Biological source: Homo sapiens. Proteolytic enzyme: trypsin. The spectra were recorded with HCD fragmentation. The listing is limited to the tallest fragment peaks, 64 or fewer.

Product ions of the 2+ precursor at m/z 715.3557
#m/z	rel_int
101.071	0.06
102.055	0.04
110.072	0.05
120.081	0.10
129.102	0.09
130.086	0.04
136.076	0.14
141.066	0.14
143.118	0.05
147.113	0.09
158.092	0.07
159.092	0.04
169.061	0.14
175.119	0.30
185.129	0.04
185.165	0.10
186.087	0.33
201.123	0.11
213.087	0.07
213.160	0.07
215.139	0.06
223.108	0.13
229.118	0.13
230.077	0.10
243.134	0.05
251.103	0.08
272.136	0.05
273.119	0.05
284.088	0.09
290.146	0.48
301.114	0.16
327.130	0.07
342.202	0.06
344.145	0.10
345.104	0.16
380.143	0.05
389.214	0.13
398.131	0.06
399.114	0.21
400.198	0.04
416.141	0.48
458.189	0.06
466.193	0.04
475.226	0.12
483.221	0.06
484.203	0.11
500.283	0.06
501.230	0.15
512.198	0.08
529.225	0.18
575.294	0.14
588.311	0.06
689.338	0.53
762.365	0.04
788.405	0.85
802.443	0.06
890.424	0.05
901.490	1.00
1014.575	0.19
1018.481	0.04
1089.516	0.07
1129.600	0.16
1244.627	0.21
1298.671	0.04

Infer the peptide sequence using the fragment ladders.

The uncharged mass of the precursor at m/z 715.3557 (2+) is 1428.697 Da.

Stepping through the y ions from the C-terminus, beginning from water plus a proton (19.018):
y1 175.119: +156.101 = R
y2 290.146: +115.027 = a mass that would fit D
y3 389.214: +99.068 = V
y4 575.294: +186.080 = W
y5 689.338: +114.044 = N
y6 788.405: +99.067 = V
y7 901.490: +113.085 = L/I
y8 1014.575: +113.085 = L/I
y9 1129.600: +115.025 = D
y10 1244.627: +115.027 = D
End of the y ladder to MH+: 185.08 = perhaps A + N, or G + Q (order unknown)

The b ladder begins at 1.007 (a proton) and is read from the N-terminus:
b2 186.087: +185.080 = perhaps A + N, or G + Q (order unknown)
b3 301.114: +115.027 = D
b4 416.141: +115.027 = D
b5 529.225: +113.084 = L/I

The steps fix <gap 185.080>DDLLVNWV<gap 115.027>R, where a mass stands for residues that they leave open. L is written for L/I.

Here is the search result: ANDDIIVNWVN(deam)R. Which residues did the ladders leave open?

185.080 = AN (calculated 185.080)
115.027 = N(deam) (calculated 115.027)
The whole peptide comes to 1428.700 Da, against 1428.697 measured.

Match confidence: very high, 99%
Matched peaks:
  158.092 a2+
  159.092 imm W
  169.061 b2-NH3+
  175.119 y1+
  185.165 int IV-CO
  186.087 b2+
  201.123 int DI-CO
  213.160 int IV
  229.118 int DI
  230.077 int ND
  272.136 y2-H2O+
  273.119 a3+
  284.088 b3-NH3+
  290.146 y2+
  301.114 b3+
  342.202 int DII
  344.145 int DDI
  345.104 int NDD
  389.214 y3+
  398.131 b4-H2O+
  399.114 b4-NH3+
  400.198 int VNW
  416.141 b4+
  458.189 int NDDI
  501.230 a5+
  512.198 b5-NH3+
  529.225 b5+
  575.294 y4+
  689.338 y5+
  788.405 y6+
  901.490 y7+
  1014.575 y8+
  1129.600 y9+
  1244.627 y10+